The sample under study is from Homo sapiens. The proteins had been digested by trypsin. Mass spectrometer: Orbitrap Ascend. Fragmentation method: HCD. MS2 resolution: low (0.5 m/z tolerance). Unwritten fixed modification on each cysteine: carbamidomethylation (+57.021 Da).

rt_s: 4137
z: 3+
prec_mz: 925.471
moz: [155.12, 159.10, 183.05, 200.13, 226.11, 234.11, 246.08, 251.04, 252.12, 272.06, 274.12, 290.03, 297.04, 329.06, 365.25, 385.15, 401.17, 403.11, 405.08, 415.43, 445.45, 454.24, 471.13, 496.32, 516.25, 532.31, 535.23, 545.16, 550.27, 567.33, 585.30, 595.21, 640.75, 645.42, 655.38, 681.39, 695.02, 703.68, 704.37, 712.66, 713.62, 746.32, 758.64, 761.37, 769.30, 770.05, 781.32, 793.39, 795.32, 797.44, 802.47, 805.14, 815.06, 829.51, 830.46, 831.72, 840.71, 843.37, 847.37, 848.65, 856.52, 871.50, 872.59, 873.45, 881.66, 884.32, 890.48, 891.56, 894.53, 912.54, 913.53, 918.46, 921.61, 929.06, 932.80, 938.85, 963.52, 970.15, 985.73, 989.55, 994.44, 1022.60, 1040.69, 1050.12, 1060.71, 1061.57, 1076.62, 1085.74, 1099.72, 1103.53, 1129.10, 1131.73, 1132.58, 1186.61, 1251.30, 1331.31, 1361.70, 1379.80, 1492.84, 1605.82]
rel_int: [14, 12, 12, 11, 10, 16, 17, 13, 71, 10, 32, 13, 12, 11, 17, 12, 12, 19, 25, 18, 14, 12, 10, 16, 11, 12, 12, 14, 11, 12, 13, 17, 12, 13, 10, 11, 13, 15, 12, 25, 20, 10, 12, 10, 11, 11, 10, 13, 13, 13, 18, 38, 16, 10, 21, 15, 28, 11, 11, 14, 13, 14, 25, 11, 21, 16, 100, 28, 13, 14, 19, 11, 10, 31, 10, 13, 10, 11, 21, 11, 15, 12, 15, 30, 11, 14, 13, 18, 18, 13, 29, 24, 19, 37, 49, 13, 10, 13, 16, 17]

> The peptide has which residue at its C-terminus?
Lysine, written K.

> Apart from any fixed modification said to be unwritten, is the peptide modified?
Yes, specifically a heavy SILAC label on R16 and a heavy SILAC label on K24.

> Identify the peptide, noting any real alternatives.
ICEDSAEILDSDVLDR[+10.0083]PLNIMIPK[+8.0142]
Chance of being right: 99%
Not ruled out: none

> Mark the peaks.
- 155.12: y(1)
- 183.05: y(3)++
- 234.11: y(2)-H2O
- 246.08: a(2)
- 252.12: y(2)
- 274.12: b(2)
- 365.25: y(3)
- 385.15: b(3)-H2O
- 403.11: b(3)
- 496.32: y(4)
- 550.27: y(9)++
- 781.32: b(14)++
- 805.14: b(7)
- 815.06: y(14)++
- 829.51: b(15)-H2O++
- 872.59: y(15)++
- 912.54: b(16)-H2O++
- 918.46: b(8)
- 921.61: b(16)++
- 929.06: y(16)++
- 970.15: b(17)++
- 985.73: y(17)++
- 1050.12: y(18)++
- 1085.74: y(19)++
- 1099.72: y(9)
- 1129.10: y(20)++
- 1186.61: y(21)++
- 1251.30: y(22)++
- 1331.31: y(23)++

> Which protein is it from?
Transportin-1 (TNPO1, Q92973), residues 163 to 186.

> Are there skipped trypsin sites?
None.

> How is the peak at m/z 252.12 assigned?
The peak at m/z 252.12 is assigned to y(2), which represents the last 2 residues (PK), charge 1+.

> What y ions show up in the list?
y1, y2, y3, y4, y9, y14, y15, y16, y17, y18, y19, y20, y21, y22 and y23.